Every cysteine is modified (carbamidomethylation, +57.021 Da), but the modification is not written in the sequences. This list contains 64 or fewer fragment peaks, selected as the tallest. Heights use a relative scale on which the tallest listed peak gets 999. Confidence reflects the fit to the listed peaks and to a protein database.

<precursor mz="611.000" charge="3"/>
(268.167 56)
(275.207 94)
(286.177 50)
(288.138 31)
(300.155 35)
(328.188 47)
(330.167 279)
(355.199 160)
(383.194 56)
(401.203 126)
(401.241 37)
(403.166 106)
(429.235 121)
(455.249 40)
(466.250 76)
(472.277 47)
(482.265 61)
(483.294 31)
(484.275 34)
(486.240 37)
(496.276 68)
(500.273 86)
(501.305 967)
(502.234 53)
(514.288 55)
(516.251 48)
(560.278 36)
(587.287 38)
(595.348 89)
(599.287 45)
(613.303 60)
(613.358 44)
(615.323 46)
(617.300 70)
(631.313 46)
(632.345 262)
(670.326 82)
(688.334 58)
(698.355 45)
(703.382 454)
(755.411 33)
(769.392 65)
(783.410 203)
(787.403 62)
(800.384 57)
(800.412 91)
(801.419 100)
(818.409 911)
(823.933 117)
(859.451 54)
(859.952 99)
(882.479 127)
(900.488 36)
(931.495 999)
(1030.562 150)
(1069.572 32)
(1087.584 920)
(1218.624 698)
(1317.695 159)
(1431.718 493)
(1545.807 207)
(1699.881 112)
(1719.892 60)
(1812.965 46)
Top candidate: IATLDVMGVLDAMPEKK, probability 0.90; alternatively IATDLVMGVLDAMPEKK, probability 0.05
Monoisotopic mass: 1829.9631 Da | Residues the ladder does not order: L4-D5, P14-E15
Identified fragments for the first candidate: 275.207 -> y_2, 501.305 -> y_4, 632.345 -> y_5, 703.382 -> y_6, 818.409 -> y_7, 931.495 -> y_8, 466.250 -> y_8²⁺, 1030.562 -> y_9, 1087.584 -> y_10, 1218.624 -> y_11, 1317.695 -> y_12, 1545.807 -> y_14, 823.933 -> y_15²⁺, 859.451 -> y_16²⁺, 286.177 -> b_3, 514.288 -> b_5, 613.358 -> b_6, 801.419 -> b_8, 900.488 -> b_9, 483.294 -> y_4-H2O, 484.275 -> y_4-NH3, 615.323 -> y_5-NH3, 1069.572 -> y_10-H2O, 1699.881 -> y_16-H2O, 268.167 -> b_3-H2O, 496.276 -> b_5-H2O, 595.348 -> b_6-H2O, 783.410 -> b_8-H2O, 882.479 -> b_9-H2O, 288.138 -> internal-VMG, 300.155 -> internal-LDA, 328.188 -> internal-LDV, 330.167 -> internal-TLD, 355.199 -> internal-PEK, 401.203 -> internal-ATLD, 403.166 -> internal-DVMG, 429.235 -> internal-TLDV, 486.240 -> internal-MPEK, 859.952 -> y_16²⁺+i

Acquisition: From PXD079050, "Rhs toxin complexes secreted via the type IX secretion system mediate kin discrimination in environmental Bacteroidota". The origin of the sample is Chryseobacterium nematophagum. Recorded for this sample: material: culture supernatant (secreted proteins); time: overnight culture; extract: TCA precipitation. Proteins were subjected to digestion with trypsin. The peptides were measured on timsTOF HT.